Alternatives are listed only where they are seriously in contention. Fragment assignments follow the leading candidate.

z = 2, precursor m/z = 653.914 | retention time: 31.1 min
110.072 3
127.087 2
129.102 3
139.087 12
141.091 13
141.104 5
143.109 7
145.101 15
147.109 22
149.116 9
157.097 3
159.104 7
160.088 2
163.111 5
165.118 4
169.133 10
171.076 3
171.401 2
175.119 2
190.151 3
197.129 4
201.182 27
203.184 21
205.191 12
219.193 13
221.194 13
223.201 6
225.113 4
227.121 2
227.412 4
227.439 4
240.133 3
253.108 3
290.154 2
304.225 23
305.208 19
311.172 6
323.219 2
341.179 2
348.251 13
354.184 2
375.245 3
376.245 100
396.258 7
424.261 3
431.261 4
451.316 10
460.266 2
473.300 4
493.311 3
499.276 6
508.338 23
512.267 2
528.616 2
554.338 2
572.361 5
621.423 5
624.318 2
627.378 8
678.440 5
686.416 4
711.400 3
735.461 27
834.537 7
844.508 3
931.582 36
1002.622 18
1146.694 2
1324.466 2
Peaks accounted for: y1 at 451.32 | y2 at 508.34 | y3 at 621.42 | y4 at 678.44 | y5 at 735.46 | y6 at 834.54 | y7 at 931.58 | b1 at 376.25 | b2 at 473.30 | b3 at 572.36 | b5 at 686.42 | a1 at 348.25 | int(PVGG) at 311.17 | whole tag at 305.21
Candidate: (itraq8)-APVGGLGK(itraq8) 0.99
Molecular formula: C45[13C]14H103N15[15N]2O15

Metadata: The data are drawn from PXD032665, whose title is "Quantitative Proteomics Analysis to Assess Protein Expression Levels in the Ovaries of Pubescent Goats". The biological source of the sample is Capra hircus. Sample details: strain: Anhui white goat; material: ovary; itraq mix: prepubertal and pubertal ovaries. Digestion enzyme: trypsin. The peptides were measured on Q Exactive HF.